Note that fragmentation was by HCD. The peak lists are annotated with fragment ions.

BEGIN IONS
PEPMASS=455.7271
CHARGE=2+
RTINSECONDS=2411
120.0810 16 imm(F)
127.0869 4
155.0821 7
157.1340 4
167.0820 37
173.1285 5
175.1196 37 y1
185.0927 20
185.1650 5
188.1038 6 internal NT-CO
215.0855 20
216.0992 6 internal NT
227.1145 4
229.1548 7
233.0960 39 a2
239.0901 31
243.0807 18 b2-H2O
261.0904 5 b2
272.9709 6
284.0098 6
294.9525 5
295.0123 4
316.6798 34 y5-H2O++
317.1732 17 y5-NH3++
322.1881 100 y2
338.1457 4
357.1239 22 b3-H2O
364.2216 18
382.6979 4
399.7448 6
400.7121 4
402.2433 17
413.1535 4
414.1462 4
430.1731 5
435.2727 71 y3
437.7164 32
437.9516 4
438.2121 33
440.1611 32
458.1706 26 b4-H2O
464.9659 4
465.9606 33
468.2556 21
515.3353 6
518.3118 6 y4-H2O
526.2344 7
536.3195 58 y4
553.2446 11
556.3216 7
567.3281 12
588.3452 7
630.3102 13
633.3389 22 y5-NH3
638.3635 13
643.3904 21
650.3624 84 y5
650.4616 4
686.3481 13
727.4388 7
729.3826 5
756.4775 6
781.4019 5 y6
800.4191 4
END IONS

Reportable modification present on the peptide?
No reportable modification.

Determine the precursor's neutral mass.
Result 909.440 Da; calc: (m/z − 1.00728) × 2.

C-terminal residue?
Residue: arginine (R).

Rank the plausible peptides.
EMNTLFR, firm, 99%

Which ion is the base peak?
The annotation at m/z 322.1881 is y2, which stands for the last 2 residues (FR), charge 1+.

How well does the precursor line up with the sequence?
Against the calculated m/z of 455.7262, the error is +2.0 ppm.